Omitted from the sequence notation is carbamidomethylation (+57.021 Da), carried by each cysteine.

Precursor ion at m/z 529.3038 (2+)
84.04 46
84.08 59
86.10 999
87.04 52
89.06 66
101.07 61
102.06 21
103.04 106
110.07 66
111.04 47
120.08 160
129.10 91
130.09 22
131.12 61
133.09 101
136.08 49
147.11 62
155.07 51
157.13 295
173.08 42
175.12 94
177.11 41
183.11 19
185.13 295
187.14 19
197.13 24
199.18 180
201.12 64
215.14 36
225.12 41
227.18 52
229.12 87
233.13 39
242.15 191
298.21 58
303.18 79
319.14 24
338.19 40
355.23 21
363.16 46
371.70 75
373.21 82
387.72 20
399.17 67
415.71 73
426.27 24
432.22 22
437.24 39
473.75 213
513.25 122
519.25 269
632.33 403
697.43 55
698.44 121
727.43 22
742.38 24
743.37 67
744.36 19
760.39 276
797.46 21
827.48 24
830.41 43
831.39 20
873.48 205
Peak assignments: 84.04 imm E-H2O, 86.10 imm L/I, 101.07 imm Q, 102.06 imm E, 157.13 a2, 175.12 y1, 183.11 internal LS-H2O, 185.13 b2, 199.18 internal LL-CO, 201.12 internal LS, 227.18 internal LL, 242.15 internal LQ, 298.21 b3, 303.18 y2, 355.23 internal LLQ, 371.70 y6-H2O²⁺, 426.27 b4, 432.22 y3, 437.24 y7²⁺, 519.25 y4, 632.33 y5, 742.38 y6-H2O, 743.37 y6-NH3, 760.39 y6, 873.48 y7
Rank 1: ALLQLSEQR
Conf.: secure, 99%
Not ruled out: none found
Modifications: none
Elemental formula: C45H80N14O15
Calculated monoisotopic mass: 1056.5928 Da
Precursor error: +0.3 ppm
Intensity explained: 62%
Bond coverage: 7 of 8
Taxon: Nezara viridula
Precursor neutral mass: 1056.593 Da
Order taken from the database: A1-L2

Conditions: Species: Nezara viridula. Sample conditions: material: salivary glands; sex and stage: mature female; extract: soluble protein extract, trypsin digest. The digesting enzyme was trypsin. Spectra from Q Exactive Plus.